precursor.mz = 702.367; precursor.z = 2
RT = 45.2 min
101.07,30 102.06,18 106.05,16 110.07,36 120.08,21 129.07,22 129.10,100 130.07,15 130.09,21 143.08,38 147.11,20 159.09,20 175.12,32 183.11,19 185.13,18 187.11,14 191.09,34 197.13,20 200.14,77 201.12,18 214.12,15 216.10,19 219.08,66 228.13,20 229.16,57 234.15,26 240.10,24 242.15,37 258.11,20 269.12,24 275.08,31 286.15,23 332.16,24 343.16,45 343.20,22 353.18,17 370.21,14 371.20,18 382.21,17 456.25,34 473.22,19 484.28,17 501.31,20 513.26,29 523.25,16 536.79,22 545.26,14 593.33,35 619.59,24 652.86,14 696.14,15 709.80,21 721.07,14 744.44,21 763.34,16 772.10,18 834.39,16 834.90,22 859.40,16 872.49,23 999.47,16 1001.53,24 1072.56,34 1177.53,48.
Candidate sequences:
* SMLAEQDKLVNR (0.99)
Monoisotopic mass: 1402.7238 Da; Explained intensity: 26%; Cleavages seen: 7 of 11; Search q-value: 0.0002; Precursor neutral mass: 1402.719 Da; Order taken from the database: S1-M2, D7-K8, L9-N11
Annotated peaks: 175.12 = y1 | 501.31 = y4 | 744.44 = y6 | 872.49 = y7 | 1001.53 = y8 | 1072.56 = y9 | 536.79 = y9²⁺ | 593.33 = y10²⁺ | 219.08 = b2 | 332.16 = b3 | 371.20 = y3-NH3 | 484.28 = y4-NH3 | 999.47 = b9-NH3 | 191.09 = a2 | 101.07 = Imm-Q | 102.06 = Imm-E

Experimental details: Sample: Marchantia polymorpha. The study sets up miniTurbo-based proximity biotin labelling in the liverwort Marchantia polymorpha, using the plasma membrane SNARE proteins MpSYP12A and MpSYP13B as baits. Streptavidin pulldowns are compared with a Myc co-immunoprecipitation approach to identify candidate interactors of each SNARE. Proteolytic enzyme: trypsin. Instrument: Q Exactive (fragmentation by HCD).